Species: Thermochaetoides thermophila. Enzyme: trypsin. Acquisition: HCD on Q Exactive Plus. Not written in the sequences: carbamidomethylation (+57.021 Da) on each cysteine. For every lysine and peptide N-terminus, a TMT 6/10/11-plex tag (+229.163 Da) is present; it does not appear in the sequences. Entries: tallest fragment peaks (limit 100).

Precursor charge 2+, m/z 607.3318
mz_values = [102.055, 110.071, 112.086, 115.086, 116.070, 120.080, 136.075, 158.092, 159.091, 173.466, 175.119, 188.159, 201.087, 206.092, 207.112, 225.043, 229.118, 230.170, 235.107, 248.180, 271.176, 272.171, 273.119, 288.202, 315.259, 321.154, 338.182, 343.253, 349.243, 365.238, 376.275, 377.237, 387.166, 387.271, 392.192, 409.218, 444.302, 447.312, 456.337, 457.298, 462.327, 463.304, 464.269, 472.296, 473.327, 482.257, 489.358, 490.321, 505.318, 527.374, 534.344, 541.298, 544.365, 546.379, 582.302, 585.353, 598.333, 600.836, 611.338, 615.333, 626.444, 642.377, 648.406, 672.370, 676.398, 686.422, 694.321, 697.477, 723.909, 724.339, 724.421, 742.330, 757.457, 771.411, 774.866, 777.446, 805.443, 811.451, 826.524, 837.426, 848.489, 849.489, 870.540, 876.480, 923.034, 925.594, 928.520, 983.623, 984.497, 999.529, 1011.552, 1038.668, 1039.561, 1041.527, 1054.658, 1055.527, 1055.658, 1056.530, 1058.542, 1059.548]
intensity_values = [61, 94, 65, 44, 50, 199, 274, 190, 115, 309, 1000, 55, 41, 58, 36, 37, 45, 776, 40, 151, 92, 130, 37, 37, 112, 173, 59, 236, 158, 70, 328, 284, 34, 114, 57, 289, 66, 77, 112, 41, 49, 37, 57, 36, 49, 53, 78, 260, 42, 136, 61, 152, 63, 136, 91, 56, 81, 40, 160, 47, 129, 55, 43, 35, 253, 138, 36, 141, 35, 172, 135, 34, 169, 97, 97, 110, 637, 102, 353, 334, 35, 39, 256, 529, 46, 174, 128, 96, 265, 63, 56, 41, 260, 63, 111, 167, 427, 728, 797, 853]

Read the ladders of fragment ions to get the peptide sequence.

A neutral mass of 1212.649 Da follows from the precursor at m/z 607.3318 with charge 2+.

We read the y series from the C-terminus, starting from water plus a proton (19.018):
y1 175.119: +156.101 = R
y2 338.182: +163.063 = Y
y3 409.218: +71.036 = A
y5 724.339: +315.121 = maybe E + W; order not shown
y6 837.426: +113.087 = L/I
End of the y ladder to MH+: 376.23 = F with the terminal +229.16

Here is the b series, read from the N-terminus and starting from a proton (1.007):
b1 377.237: +376.230 = F with the terminal +229.16
b2 490.321: +113.084 = L/I
b3 676.398: +186.077 = W
b4 805.443: +129.045 = E
b5 876.480: +71.037 = A
Gap between the last b ion and the whole peptide (MH+, less water): 319.17 = maybe R + Y; order not shown

Record: peptide FLWEAYR, matched; mass 1212.649 Da, calculated. The ladders do not distinguish L from I.

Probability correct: 0.99
Assigned peaks: 102.055 imm(E), 112.086 imm(R-NH3), 120.080 imm(F), 136.075 imm(Y), 158.092 y1-NH3, 159.091 imm(W), 175.119 y1, 230.170 tag ion, 321.154 y2-NH3, 338.182 y2, 349.243 a1, 377.237 b1, 387.166 internal WEA, 392.192 y3-NH3, 409.218 y3, 462.327 a2, 490.321 b2, 648.406 a3, 676.398 b3, 724.339 y5, 777.446 a4, 805.443 b4, 837.426 y6, 848.489 a5, 876.480 b5
Likely co-fragmented peptide: LLAVAEVIR, 2+, precursor 606.90. Ions: 288.202 y2, 387.271 y3, 456.337 b2, 527.374 b3, 626.444 b4, 686.422 y6, 697.477 b5, 757.457 y7, 826.524 b6, 870.540 y8, 925.594 b7, 1038.668 b8